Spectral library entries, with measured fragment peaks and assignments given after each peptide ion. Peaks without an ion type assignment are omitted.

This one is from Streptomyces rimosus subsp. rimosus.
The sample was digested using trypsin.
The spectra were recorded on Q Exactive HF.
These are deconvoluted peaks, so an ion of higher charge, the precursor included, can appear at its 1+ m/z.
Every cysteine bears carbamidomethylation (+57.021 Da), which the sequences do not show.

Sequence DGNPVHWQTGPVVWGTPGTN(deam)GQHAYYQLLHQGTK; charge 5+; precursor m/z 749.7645
(286.156, 4) = internal VW
(287.100, 2) = b3
(305.183, 2) = y3
(345.156, 5) = internal WGT
(371.157, 3) = internal PGTN(deam)
(433.243, 4) = y4
(452.209, 2) = internal HWQ
(537.742, 2) = b10-H2O++
(538.231, 2) = b10-NH3++
(570.301, 9) = y5
(586.763, 2) = b11-NH3++
(620.277, 4) = b6
(648.329, 2) = internal PVHWQ
(683.386, 6) = y6
(921.445, 2) = y16-H2O++
(924.534, 2) = y8
(934.419, 8) = b8
(1017.450, 3) = b9-H2O
(1035.469, 3) = b9
(1074.471, 6) = b10-H2O
(1092.487, 22) = b10
(1171.542, 4) = b11-H2O
(1189.532, 6) = b11
(1250.657, 8) = y10
(1260.618, 6) = a12
(1270.597, 6) = b12-H2O
(1288.611, 17) = b12
(1321.696, 7) = y11
(1387.678, 11) = b13
(1458.751, 5) = y12
(1555.735, 2) = b14-H2O
(1643.830, 16) = y14
(1758.861, 13) = y15
(1841.907, 2) = y16-H2O
(1859.911, 9) = y16
(1898.914, 3) = y17-H2O
(1916.931, 18) = y17
(1995.968, 26) = y18-H2O
(2013.981, 100) = y18
(2097.020, 6) = y19-H2O
(2115.033, 4) = y19
(2154.035, 13) = y20-H2O
(2358.144, 2) = y21
P(correct): 98%

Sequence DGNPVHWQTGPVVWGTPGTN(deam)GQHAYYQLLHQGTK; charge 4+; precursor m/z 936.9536
(371.157, 4) = internal PGTN(deam)
(416.216, 3) = y4-NH3
(433.244, 4) = y4
(444.225, 3) = internal VWGT
(570.304, 11) = y5
(595.276, 3) = b11++
(620.275, 5) = b6
(683.382, 5) = y6
(796.468, 4) = y7
(807.372, 3) = b15-NH3++
(934.421, 11) = b8
(1035.474, 9) = b9
(1074.489, 9) = b10-H2O
(1075.465, 4) = b10-NH3
(1092.489, 23) = b10
(1147.564, 6) = b31+++
(1172.528, 4) = b11-NH3
(1232.647, 25) = y10-H2O
(1250.654, 11) = y10
(1260.614, 7) = a12
(1270.594, 5) = b12-H2O
(1288.610, 31) = b12
(1321.701, 3) = y11
(1387.681, 28) = b13
(1458.748, 4) = y12
(1643.835, 16) = y14
(1758.865, 11) = y15
(1916.939, 9) = y17
(1995.971, 23) = y18-H2O
(2013.983, 100) = y18
(2115.044, 11) = y19
(2154.036, 21) = y20-H2O
(2172.062, 33) = y20
(2341.132, 9) = y21-NH3
(2439.180, 5) = y22-H2O
(2457.206, 3) = y22
P(correct): 98%